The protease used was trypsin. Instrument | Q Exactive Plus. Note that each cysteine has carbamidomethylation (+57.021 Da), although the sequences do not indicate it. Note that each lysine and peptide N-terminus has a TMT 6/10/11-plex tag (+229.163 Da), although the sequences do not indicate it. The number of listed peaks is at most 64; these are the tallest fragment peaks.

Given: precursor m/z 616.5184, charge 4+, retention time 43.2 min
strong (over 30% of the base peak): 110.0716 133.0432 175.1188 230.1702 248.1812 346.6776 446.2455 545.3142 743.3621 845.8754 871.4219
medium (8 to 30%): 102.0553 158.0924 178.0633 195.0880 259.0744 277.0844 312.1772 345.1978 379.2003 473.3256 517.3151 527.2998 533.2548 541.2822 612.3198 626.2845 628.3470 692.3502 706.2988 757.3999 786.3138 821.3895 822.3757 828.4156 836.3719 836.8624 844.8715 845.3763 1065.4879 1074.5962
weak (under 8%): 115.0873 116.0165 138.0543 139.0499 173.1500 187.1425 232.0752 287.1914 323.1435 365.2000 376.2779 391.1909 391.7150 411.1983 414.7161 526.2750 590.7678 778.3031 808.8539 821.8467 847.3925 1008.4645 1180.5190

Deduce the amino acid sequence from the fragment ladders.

Given a precursor m/z of 616.5184 and a charge of 4+, the neutral mass equals 2462.044 Da.

y series, C-terminal end first, starting from the mass of water plus a proton (19.018):
y1 175.1188: +156.1010 = R
y2 312.1772: +137.0584 = H
y4 541.2822: +229.1050 = a gap consistent with Q + T
y5 612.3198: +71.0376 = A
y6 743.3621: +131.0423 = M
y7 871.4219: +128.0598 = Q
y8 1008.4645: +137.0426 = H
y9 1065.4879: +57.0234 = G
y10 1180.5190: +115.0311 = D
Last y ion to whole peptide (MH+): 1282.53 = an unresolved gap

b-ion ladder, read starting at the N-terminus, from a single proton (1.007):
b1 345.1978: +344.1905 = D with the terminal +229.16
b2 446.2455: +101.0477 = T
b3 545.3142: +99.0687 = V
b4 692.3502: +147.0360 = M(+15.99)
b5 821.3895: +129.0393 = E

b 821.3895 plus y 1180.5190 differs from the neutral mass plus two protons by 462.15 = an unresolved gap

Sequence with mass gaps: DTVM[+15.9949]E{462.15}DGHQMA{229.1050}HR.

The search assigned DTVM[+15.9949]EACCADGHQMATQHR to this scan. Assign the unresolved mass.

462.15 = AC[+57.0215]C[+57.0215]A (calculated 462.136)
229.1050 = TQ (calculated 229.106)
Peptide mass: 2462.040 Da (calculated).

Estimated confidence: 0.99
Identified fragments: 102.0553 -> imm(E); 110.0716 -> imm(H); 133.0432 -> imm(C(cam)); 158.0924 -> y1-NH3; 175.1188 -> y1; 195.0880 -> int GH; 230.1702 -> whole tag; 232.0752 -> int AC; 259.0744 -> int M[+15.9949]E-H2O; 277.0844 -> int M[+15.9949]E; 312.1772 -> y2; 323.1435 -> int GHQ; 345.1978 -> b1; 446.2455 -> b2; 517.3151 -> a3; 527.2998 -> b3-H2O; 533.2548 -> y9++; 541.2822 -> y4; 545.3142 -> b3; 590.7678 -> y10++; 612.3198 -> y5; 626.2845 -> y11++; 628.3470 -> b4-CH4SO; 692.3502 -> b4; 706.2988 -> y12++; 743.3621 -> y6; 786.3138 -> y13++; 821.3895 -> b5; 821.8467 -> y14++; 871.4219 -> y7; 1008.4645 -> y8; 1065.4879 -> y9; 1180.5190 -> y10